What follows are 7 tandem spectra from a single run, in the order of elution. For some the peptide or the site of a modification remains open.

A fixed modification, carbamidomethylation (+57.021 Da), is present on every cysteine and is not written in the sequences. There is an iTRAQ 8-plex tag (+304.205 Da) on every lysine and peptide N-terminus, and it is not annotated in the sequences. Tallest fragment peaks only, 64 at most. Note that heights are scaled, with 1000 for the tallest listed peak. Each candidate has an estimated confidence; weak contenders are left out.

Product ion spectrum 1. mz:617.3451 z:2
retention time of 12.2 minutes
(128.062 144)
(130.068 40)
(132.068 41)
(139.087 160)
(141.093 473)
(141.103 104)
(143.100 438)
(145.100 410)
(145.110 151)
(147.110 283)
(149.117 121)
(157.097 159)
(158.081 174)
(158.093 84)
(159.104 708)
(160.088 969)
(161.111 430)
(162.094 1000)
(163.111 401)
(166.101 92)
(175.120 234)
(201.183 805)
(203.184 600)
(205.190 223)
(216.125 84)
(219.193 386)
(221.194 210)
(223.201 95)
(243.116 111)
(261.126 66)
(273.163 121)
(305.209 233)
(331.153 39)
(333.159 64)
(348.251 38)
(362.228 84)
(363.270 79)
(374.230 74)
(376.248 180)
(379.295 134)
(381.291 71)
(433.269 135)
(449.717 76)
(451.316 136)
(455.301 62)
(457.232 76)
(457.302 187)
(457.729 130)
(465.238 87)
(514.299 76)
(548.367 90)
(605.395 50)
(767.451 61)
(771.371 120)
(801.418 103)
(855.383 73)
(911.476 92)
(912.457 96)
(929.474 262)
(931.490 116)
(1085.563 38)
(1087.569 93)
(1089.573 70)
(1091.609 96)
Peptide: unassigned

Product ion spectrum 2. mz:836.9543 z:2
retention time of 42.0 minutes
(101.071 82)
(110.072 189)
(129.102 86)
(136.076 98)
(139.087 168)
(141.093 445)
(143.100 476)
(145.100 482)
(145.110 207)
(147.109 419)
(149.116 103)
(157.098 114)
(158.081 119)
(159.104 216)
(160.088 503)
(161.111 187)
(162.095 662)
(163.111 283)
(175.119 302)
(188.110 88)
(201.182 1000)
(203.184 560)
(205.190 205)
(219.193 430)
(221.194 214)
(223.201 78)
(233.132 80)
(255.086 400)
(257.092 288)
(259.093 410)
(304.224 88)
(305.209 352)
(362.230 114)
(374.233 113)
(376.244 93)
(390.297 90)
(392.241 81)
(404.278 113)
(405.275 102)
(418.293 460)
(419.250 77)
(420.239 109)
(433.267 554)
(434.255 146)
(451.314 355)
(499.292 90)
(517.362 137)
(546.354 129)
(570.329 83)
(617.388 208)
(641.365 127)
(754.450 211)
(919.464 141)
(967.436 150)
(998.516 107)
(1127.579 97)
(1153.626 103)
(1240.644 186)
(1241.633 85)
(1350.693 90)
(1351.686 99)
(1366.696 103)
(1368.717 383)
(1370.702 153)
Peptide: QELEDM[Oxidation]RK (0.40); something else (0.60)
Labelled peaks: 451.314 (y1) | 754.450 (y3) | 998.516 (y5) | 1240.644 (y7) | 433.267 (b1) | 919.464 (b5) | 405.275 (a1) | 101.071 (immonium Q) | 305.209 (whole tag)

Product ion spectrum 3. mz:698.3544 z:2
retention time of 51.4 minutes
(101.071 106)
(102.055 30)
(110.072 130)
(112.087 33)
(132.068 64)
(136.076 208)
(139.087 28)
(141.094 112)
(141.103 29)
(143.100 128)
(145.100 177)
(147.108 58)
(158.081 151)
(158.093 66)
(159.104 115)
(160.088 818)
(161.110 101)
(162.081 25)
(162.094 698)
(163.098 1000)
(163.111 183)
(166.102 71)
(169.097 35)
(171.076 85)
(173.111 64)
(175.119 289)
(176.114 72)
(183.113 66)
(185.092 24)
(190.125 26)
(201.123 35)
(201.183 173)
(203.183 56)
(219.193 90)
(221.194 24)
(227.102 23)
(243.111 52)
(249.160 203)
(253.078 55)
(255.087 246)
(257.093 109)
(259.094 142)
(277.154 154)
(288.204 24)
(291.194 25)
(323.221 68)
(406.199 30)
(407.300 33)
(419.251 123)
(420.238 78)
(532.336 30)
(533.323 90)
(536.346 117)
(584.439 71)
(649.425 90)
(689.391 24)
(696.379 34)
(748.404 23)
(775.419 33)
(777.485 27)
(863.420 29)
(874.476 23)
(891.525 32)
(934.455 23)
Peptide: none found

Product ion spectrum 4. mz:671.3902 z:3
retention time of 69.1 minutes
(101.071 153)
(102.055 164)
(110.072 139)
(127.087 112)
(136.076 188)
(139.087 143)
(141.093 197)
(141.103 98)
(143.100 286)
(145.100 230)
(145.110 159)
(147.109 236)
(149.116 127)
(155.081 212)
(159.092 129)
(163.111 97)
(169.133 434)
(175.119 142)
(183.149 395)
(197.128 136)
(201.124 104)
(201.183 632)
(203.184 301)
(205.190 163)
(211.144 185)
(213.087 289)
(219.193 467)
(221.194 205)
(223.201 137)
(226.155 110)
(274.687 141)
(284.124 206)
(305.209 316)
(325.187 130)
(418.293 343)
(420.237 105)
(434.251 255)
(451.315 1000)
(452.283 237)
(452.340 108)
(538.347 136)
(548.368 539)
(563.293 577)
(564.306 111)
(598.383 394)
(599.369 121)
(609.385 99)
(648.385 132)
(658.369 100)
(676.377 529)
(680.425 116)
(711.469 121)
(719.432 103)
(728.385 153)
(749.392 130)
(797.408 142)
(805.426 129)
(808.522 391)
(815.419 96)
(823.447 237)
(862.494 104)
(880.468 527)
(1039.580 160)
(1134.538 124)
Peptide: EEIFGPVQPLFK (0.99)
Chemical formula: C82[13C]14H150N20[15N]2O24; Cleavages seen: 9 of 11; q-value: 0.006; Order taken from the database: P6-Q8
Labelled peaks: 451.315 (y1) | 598.383 (y2) | 711.469 (y3) | 808.522 (y4) | 434.251 (b1) | 563.293 (b2) | 676.377 (b3) | 823.447 (b4) | 880.468 (b5) | 658.369 (b3-18) | 648.385 (a3) | 325.187 (int(PVQ)) | 101.071 (immonium Q) | 102.055 (immonium E) | 305.209 (whole tag)

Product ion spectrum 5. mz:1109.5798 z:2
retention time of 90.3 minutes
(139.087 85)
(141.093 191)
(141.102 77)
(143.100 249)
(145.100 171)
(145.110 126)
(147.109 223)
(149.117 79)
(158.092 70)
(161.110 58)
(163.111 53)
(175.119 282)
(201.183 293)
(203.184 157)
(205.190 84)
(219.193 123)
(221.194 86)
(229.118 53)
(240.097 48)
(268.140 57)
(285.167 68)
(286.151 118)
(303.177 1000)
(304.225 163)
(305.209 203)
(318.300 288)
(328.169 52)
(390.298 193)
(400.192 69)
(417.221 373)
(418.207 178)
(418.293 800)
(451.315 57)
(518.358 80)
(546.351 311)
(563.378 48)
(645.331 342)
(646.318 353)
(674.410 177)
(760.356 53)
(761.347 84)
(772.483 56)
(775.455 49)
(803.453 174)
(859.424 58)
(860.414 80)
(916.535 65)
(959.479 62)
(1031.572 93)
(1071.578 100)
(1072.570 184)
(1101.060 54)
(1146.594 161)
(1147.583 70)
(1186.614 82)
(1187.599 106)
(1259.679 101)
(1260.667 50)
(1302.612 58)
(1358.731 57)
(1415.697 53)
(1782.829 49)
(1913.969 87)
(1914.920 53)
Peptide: LQQELDDLVVDLDNQR isolated at M+1 (0.90)
Chemical formula: C87[13C]7H157N26[15N]O34; Cleavages seen: 14 of 15; Order taken from the database: L12-D13
Labelled peaks: 175.119 (y1) | 303.177 (y2) | 417.221 (y3) | 645.331 (y5) | 760.356 (y6) | 859.424 (y7) | 1071.578 (y9) | 1186.614 (y10) | 418.293 (b1) | 546.351 (b2) | 674.410 (b3) | 803.453 (b4) | 916.535 (b5) | 1031.572 (b6) | 1146.594 (b7) | 1259.679 (b8) | 1358.731 (b9) | 158.092 (y1-17) | 285.167 (y2-18) | 286.151 (y2-17) | 400.192 (y3-17) | 1782.829 (y15-17) | 390.298 (a1) | 518.358 (a2) | 229.118 (int(LD))

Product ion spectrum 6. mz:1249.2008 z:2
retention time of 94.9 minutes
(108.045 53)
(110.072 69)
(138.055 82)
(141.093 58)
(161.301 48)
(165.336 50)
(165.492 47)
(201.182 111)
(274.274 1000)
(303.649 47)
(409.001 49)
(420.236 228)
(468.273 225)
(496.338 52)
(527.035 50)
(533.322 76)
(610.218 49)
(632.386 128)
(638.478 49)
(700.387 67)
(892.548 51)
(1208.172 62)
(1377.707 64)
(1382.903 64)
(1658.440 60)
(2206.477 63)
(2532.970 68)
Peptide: unknown

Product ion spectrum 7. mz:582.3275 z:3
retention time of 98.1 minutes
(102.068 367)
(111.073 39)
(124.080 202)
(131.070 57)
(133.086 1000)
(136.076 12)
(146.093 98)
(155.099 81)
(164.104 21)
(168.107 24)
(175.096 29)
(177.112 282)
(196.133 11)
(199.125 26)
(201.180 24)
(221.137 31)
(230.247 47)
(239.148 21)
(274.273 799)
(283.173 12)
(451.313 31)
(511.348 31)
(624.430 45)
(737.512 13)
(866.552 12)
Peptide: no reliable match

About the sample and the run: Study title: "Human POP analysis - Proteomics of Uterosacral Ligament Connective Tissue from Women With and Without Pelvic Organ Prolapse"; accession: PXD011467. This sample is of Homo sapiens origin. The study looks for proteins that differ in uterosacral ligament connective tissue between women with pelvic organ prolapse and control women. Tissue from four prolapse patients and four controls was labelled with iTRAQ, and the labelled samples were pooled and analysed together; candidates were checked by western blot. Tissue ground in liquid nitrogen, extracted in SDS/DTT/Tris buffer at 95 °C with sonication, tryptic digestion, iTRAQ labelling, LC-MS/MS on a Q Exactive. Sample details: material: uterosacral ligament connective tissue. Digestion of the proteins employed trypsin. MS instrument: Q Exactive.